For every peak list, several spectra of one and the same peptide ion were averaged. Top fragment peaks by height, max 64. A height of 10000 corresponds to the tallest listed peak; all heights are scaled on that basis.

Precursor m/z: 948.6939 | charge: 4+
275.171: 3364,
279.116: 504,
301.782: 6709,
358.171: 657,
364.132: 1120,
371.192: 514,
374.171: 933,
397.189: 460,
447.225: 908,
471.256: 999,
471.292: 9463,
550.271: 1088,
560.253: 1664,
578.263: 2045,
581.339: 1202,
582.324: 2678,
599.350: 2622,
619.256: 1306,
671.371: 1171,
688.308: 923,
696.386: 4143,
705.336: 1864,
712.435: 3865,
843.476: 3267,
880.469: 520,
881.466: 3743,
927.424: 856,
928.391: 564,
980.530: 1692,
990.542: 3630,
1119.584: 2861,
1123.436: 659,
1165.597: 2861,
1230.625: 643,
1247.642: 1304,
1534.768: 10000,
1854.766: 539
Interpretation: YSMPVPM[Oxidation]M[Oxidation]NIINGGEHADNNVDIQEFMIQPVGAK
Conf.: 0.85
Mods: oxidation on M7 and oxidation on M8
Elemental formula: C163H255N43O53S4
Explained intensity: 50%
Bond coverage: 9 of 33
Protein match: Enolase (eno, P0A6P9)
Organism: Escherichia coli
Explained peaks: y(3) = 275.171; y(5) = 471.292; y(6) = 599.350; y(7) = 712.435; y(8) = 843.476; y(9) = 990.542; y(10) = 1119.584; y(11) = 1247.642; b(5) = 578.263; y(6)-NH3 = 582.324; y(11)-NH3 = 1230.625; b(3)-H2O = 364.132; b(5)-H2O = 560.253; a(5) = 550.271; int FM = 279.116; int IQE = 371.192; int PM[Oxidation]M[Oxidation]NI = 619.256

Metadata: The sample material stems from Escherichia coli. Ions fragmented via HCD.